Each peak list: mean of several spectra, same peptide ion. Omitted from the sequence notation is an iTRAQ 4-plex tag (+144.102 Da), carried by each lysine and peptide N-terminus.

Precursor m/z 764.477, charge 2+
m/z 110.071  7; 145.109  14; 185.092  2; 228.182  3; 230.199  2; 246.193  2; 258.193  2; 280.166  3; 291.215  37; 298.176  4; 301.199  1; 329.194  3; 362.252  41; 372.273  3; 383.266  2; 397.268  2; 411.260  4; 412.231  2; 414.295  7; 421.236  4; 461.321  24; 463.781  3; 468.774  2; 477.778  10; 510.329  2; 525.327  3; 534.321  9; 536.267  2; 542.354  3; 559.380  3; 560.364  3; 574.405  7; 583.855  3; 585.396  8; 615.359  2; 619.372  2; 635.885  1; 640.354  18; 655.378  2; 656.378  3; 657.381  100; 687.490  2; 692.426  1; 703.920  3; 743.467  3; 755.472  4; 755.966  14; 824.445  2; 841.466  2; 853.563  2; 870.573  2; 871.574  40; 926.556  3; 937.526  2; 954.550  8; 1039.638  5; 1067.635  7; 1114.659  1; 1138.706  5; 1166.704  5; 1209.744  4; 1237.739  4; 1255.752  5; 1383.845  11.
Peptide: LRQDPSLIVAK (confident, 99%)
Modifications: only the fixed ones
Calculated mass: 1526.9388 Da
Share of listed intensity explained: 85%
Backbone bonds with an ion: 9 of 10
Residues whose order the peaks leave open: P5-S6
Labelled peaks: 145.11 whole tag; 185.09 internal PS; 230.20 a1; 258.19 b1; 280.17 internal PSL-18; 291.22 y1; 298.18 internal PSL; 362.25 y2; 397.27 b2-17; 411.26 internal PSLI; 412.23 b6-18^2; 414.30 b2; 421.24 b6^2; 461.32 y3; 468.77 b7-18^2; 477.78 b7^2; 510.33 internal PSLIV; 525.33 b3-17; 534.32 b8^2; 542.35 b3; 574.41 y4; 583.86 b9^2; 619.37 b10^2; 635.89 y10^2; 640.35 b4-17; 657.38 b4; 687.49 y5; 755.47 precursor-18^2; 755.97 precursor-17^2; 824.45 b6-17; 841.47 b6; 853.56 y7-18; 871.57 y7; 926.56 a7; 937.53 b7-17; 954.55 b7; 1039.64 a8; 1067.64 b8; 1114.66 y9; 1138.71 a9; 1166.70 b9; 1209.74 a10; 1237.74 b10

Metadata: Sample: Plasmodium falciparum. Fragmentation by HCD.